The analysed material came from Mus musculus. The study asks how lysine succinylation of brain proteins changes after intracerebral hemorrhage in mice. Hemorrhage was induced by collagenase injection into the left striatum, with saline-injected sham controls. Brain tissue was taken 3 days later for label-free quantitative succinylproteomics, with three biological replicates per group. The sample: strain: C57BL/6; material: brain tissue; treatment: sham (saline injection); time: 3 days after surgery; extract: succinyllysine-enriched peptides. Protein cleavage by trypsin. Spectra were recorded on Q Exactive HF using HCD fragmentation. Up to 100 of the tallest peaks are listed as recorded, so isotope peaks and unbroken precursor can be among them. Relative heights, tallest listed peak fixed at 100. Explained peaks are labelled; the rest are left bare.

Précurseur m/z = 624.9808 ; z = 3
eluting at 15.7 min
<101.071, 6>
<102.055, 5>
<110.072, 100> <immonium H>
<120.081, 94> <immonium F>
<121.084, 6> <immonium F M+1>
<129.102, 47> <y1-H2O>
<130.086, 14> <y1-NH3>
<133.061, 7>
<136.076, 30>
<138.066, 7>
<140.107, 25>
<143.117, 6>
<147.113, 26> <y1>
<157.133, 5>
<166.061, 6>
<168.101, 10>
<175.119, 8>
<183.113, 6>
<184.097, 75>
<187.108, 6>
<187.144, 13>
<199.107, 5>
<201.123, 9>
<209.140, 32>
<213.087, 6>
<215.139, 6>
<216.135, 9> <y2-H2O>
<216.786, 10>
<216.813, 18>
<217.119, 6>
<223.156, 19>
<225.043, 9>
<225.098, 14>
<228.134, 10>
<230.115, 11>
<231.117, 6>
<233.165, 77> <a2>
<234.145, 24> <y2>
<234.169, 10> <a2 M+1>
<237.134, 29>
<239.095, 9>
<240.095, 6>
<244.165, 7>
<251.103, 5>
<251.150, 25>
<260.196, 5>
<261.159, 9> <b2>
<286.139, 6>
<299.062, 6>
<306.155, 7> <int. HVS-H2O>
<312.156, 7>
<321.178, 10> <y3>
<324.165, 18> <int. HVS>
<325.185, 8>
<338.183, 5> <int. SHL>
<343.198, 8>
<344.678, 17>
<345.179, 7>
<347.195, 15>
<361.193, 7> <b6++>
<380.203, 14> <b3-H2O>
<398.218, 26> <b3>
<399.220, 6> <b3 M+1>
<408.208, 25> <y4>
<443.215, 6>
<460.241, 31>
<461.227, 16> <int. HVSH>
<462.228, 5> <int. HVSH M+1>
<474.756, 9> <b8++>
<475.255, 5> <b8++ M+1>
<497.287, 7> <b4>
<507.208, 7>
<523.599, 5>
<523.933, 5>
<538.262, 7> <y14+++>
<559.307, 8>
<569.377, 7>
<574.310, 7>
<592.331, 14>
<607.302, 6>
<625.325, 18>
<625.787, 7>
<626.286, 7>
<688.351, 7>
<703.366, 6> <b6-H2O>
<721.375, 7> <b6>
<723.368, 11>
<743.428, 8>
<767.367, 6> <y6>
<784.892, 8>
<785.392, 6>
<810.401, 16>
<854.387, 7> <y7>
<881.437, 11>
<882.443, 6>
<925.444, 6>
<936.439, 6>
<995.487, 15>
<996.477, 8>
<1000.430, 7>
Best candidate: FIHVSHLNASMK(+100.02)SSSK
Confidence: 99%
PTMs: succinylation on K12
Share of listed intensity explained: 44%
From protein: NADH dehydrogenase [ubiquinone] 1 alpha subcomplex subunit 9, mitochondrial (Ndufa9, Q9DC69)
Neutral mass: 1871.921 Da
Residues whose order the peaks leave open: F1-I2, S5-H6, L7-N8, M11-K12